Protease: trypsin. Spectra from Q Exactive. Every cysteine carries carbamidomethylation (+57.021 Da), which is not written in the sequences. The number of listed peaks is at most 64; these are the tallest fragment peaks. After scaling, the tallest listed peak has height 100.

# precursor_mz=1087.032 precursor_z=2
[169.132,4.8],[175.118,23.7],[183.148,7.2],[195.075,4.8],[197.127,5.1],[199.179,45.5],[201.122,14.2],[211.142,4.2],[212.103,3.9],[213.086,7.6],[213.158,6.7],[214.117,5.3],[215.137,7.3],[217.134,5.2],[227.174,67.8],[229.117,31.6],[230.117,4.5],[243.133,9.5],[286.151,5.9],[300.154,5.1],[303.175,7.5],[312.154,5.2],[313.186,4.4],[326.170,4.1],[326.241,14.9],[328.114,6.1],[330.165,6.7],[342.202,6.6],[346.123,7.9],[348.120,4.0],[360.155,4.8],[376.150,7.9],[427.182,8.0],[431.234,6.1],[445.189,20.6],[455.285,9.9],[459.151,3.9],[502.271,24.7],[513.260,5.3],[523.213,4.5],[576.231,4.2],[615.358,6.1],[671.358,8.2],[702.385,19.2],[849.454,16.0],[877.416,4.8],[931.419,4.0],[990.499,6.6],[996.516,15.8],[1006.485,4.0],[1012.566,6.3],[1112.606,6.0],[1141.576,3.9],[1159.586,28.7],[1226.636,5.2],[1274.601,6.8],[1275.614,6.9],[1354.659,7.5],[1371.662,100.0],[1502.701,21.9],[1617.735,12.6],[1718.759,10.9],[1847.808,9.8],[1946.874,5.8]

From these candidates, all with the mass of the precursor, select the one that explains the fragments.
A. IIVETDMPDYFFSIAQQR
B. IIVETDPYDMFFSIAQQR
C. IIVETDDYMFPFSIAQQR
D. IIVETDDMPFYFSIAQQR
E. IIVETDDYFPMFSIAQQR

Choice A, IIVETDMPDYFFSIAQQR. Matched b and y ion counts: 20 for A, 17 for B, 16 for C, 17 for D and 16 for E.

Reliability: secure, 99%
Fragment matches:
175.12 → y1
303.18 → y2
431.23 → y3
502.27 → y4
615.36 → y5
702.39 → y6
849.45 → y7
996.52 → y8
1159.59 → y9
1274.60 → y10
1371.66 → y11
1502.70 → y12
1617.74 → y13
1718.76 → y14
1847.81 → y15
1946.87 → y16
227.17 → b2
326.24 → b3
455.29 → b4
671.36 → b6
286.15 → y2-NH3
1141.58 → y9-H2O
199.18 → a2
201.12 → internal SI
213.09 → internal PD
213.16 → internal IV
229.12 → internal VE
312.15 → internal VET-H2O
313.19 → internal IAQ
328.11 → internal ETD-H2O
330.17 → internal VET
342.20 → internal IVE
346.12 → internal ETD
348.12 → internal TDM
376.15 → internal PDY
445.19 → internal VETD
459.15 → internal DMPD
523.21 → internal PDYF
1275.61 → y10 M+1